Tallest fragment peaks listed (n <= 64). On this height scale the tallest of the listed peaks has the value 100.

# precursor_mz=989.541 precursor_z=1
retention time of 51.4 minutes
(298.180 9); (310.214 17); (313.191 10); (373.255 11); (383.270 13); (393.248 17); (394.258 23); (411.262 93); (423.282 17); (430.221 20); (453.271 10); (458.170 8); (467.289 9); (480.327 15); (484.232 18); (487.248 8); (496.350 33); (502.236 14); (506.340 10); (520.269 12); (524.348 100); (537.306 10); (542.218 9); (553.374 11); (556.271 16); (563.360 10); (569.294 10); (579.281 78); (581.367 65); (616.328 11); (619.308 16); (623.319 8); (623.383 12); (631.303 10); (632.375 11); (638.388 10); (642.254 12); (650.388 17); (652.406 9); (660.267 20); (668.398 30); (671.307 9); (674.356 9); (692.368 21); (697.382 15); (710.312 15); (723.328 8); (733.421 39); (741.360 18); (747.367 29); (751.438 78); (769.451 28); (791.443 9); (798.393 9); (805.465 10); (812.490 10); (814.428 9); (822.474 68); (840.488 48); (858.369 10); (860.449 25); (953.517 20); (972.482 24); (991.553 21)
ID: TPVLLGSTAM (very strong)
Chemical formula: C43H76N10O14S
Matched intensity: 56%
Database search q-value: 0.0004
From protein: Zinc finger MYM-type protein 2 (ZMYM2, Q9UBW7)
Position in protein: 15-24
Species: Homo sapiens
Precursor neutral mass: 988.534 Da
Order not shown by the fragments: T1-P2
Peaks accounted for: 298.180 b3; 310.214 int. PVL; 383.270 a4; 411.262 b4; 480.327 int. PVLLG; 496.350 a5; 506.340 b5-H2O; 524.348 b5; 553.374 a6; 563.360 b6-H2O; 579.281 y6; 581.367 b6; 650.388 b7-H2O; 668.398 b7; 674.356 y7-H2O; 692.368 y7; 751.438 b8-H2O; 769.451 b8; 791.443 y8; 812.490 a9; 822.474 b9-H2O; 840.488 b9

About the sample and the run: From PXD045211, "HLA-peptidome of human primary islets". Organism(s): Homo sapiens. The sample: material: pancreatic islets; clinical group: non-diabetic donor; treatment: none (untreated); extract: HLA class I-bound peptides (W6/32 immunoprecipitation). Protease: none. Spectrometer: timsTOF SCP.